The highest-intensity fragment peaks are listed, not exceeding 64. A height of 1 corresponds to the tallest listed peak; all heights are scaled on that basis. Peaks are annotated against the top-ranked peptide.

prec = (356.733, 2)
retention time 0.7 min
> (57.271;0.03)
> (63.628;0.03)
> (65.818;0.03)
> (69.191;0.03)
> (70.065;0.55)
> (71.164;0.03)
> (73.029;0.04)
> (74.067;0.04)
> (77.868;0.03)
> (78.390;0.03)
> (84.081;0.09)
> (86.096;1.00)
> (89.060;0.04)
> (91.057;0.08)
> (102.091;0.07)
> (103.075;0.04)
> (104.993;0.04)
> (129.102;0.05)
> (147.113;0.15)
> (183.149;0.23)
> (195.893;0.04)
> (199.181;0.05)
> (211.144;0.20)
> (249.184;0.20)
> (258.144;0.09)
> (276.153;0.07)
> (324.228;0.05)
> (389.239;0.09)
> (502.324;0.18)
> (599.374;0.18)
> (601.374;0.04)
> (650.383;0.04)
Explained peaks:
86.096,L/I immonium
70.065,P immonium
183.149,a2
211.144,b2
599.374,y6
502.324,y5
389.239,y4
258.144,y3-18
276.153,y3
324.228,b3
Best hit: IPIISIG, 45% or IPLISIG, 45%
Measured neutral mass: 711.451 Da

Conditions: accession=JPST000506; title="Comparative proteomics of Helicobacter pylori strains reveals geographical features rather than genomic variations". Sample conditions: organism: Helicobacter pylori. Proteolysis was carried out with trypsin.